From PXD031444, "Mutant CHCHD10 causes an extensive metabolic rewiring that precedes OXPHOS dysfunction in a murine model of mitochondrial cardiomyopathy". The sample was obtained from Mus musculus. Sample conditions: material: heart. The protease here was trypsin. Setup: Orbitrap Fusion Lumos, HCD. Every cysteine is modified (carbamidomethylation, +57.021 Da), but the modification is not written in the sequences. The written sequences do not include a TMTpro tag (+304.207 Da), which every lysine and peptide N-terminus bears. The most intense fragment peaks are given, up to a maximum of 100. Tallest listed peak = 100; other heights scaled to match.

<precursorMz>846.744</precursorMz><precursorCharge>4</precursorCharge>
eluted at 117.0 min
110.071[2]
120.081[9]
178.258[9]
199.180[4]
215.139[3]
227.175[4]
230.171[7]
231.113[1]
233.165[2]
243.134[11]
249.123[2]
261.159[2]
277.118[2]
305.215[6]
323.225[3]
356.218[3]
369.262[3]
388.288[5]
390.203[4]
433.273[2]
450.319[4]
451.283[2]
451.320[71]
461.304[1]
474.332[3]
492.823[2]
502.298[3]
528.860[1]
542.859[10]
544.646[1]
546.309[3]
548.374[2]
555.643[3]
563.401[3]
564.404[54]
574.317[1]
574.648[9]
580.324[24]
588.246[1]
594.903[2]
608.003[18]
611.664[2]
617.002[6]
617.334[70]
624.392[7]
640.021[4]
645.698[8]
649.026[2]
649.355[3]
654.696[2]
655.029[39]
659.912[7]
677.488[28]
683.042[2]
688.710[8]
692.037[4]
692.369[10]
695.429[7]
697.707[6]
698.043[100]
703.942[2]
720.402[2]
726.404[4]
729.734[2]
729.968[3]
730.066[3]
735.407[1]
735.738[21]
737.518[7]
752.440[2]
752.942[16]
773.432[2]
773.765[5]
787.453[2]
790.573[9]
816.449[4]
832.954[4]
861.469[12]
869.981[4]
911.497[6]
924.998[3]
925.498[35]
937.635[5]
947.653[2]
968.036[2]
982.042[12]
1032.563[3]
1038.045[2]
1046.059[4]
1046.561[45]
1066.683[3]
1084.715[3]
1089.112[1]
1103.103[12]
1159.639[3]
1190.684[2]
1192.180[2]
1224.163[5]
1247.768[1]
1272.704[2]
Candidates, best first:
* KPLHYAADCGQLEILEFLLLK: almost certain, 99%
Matched intensity: 77%
Bond coverage: 19 of 20
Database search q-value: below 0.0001
Taxon: Mus musculus
Residues whose order the peaks leave open: P2-L3
Peak assignments:
- 698.043: b13³⁺
- 451.320: y1
- 617.334: b11³⁺
- 564.404: y2
- 1046.561: b13²⁺
- 655.029: b12³⁺
- 925.498: b11²⁺
- 677.488: y3
- 735.738: b14³⁺
- 752.942: b8²⁺
- 982.042: b12²⁺
- 1103.103: b14²⁺
- 861.469: b10²⁺
- 243.134: LE internal
- 542.859: b4²⁺
- 120.081: imm(F)
- 790.573: y4
- 574.648: b10³⁺
- 695.429: b7²⁺
- 659.912: b6²⁺
- 737.518: b1
- 624.392: b5²⁺
- 305.215: whole tag
- 1224.163: b16²⁺
- 937.635: y5
- 773.765: b15³⁺ 13C
- 832.954: b9²⁺
- 227.175: IL internal
- 390.203: LEF internal
- 816.449: b16³⁺
- 199.180: IL-CO internal
- 1159.639: b15²⁺
- 555.643: b9³⁺
- 369.262: b1²⁺
- 356.218: LEI internal
- 1084.715: b4
- 502.298: b8³⁺
- 1066.683: y6
- 474.332: b3²⁺
- 215.139: LE-CO internal
- 773.432: b15³⁺
- 1038.045: b13-NH3²⁺
- 233.165: FL-CO internal
- 249.123: EF-CO internal
- 277.118: EF internal
- 110.071: imm(H)
- 947.653: b3
- 261.159: FL internal
- 1247.768: b5